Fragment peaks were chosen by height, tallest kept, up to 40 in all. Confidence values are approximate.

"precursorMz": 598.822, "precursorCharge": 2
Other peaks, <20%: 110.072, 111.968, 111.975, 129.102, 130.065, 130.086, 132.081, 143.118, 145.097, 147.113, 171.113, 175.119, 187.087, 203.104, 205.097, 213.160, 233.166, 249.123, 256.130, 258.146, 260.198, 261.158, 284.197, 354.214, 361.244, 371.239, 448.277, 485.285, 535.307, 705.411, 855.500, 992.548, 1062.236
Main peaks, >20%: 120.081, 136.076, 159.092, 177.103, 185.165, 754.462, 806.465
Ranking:
  GFWTGLSSTLK	99%
Modifications: none
Bonds covered: 8 of 10
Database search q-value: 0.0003
Observed mass: 1195.629 Da
Assignments:
- 120.081: F immonium
- 129.102: y1-H2O
- 130.086: y1-NH3
- 143.118: GL-CO internal
- 147.113: y1
- 159.092: W immonium
- 171.113: GL internal
- 177.103: a2
- 187.087: b2-H2O
- 205.097: b2
- 258.146: GLS internal
- 260.198: y2
- 361.244: y3
- 448.277: y4
- 535.307: y5
- 705.411: y7
- 806.465: y8
- 992.548: y9
Probably mixed in: IVAVSSVVNATGVINPVR, 3+, precursor 599.02. Ions: y1 175.119, b2 213.160, b3 284.197, y3 371.239, y4 485.285, y7 754.462

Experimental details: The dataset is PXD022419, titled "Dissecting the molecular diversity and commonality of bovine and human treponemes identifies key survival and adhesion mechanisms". Recorded for this sample: organism: Treponema pedis; material: cell pellet. The peptides result from digestion with trypsin. Acquired on Q Exactive.